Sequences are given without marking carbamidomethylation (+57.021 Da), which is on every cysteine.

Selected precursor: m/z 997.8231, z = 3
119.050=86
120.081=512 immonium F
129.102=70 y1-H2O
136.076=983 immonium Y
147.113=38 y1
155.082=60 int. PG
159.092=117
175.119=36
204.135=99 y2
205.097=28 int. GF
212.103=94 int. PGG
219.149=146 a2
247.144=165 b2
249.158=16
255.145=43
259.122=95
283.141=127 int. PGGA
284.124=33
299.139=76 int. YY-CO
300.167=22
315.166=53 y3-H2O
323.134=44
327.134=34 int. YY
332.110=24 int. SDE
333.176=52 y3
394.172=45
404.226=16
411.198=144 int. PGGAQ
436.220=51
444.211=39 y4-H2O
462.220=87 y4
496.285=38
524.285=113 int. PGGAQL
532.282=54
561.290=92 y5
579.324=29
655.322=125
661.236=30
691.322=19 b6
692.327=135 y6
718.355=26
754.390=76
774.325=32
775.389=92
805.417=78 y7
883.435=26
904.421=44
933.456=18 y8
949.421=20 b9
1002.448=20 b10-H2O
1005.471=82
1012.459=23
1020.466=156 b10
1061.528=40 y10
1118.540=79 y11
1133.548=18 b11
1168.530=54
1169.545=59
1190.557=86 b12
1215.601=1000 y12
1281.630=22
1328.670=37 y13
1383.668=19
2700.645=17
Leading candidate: VFISDESGNALGFYYLPGGAQLMVEEGK
Probability correct: 99%
Also possible: none close
Molecular formula: C136H203N31O43S
Intensity explained: 77%
Protein: DNA-directed RNA polymerase subunit beta' (rpoC, A0AAE6M8H3)
Measured neutral mass: 2990.447 Da
Order not fixed by the main ion series: V1-F2, I3-E6, S7-N9, F13-Y15, G19-A20
Probable co-eluting peptide: ANGTVYQGNPADYAWTLYTEGWGAGATR, charge 3, m/z 997.46; its peaks: 175.119 -> y1 | 404.226 -> y4 | 532.282 -> y6 | 904.421 -> y9 | 1005.471 -> y10 | 1168.530 -> y11

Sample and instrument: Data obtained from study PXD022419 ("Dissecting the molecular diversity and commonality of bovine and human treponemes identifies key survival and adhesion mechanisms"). Sample conditions: material: cell pellet. Digestion: trypsin. Analysis was carried out on Q Exactive.